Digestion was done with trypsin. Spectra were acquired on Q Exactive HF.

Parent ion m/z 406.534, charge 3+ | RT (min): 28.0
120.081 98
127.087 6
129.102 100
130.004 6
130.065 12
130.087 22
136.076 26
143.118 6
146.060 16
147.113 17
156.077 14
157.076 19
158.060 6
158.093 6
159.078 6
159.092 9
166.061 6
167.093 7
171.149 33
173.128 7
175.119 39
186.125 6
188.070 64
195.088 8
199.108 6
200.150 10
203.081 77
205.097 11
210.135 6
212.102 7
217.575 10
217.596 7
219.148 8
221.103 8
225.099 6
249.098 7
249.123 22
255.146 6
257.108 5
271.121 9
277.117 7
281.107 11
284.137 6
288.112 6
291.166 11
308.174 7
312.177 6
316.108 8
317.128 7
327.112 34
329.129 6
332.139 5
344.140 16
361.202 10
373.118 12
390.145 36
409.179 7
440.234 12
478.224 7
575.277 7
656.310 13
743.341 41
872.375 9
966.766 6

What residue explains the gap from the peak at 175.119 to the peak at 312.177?
Spacing 137.058 -> histidine (H), residue mass 137.059.

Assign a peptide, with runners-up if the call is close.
{"VVFESSEQHR": "99%"}

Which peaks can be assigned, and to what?
immonium F 120.081
y1-NH3 158.093
a2 171.149
y1 175.119
y2 312.177
y3 440.234
y5 656.310
y6 743.341
y7 872.375

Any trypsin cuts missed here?
None.

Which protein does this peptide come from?
Short-chain dehydrogenase (IFM53868_08959, A0ABQ1BA69, Aspergillus udagawae), residues 158 to 167; number of other genes with the same peptide: 6.

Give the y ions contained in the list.
y1, y2, y3, y5, y6 and y7.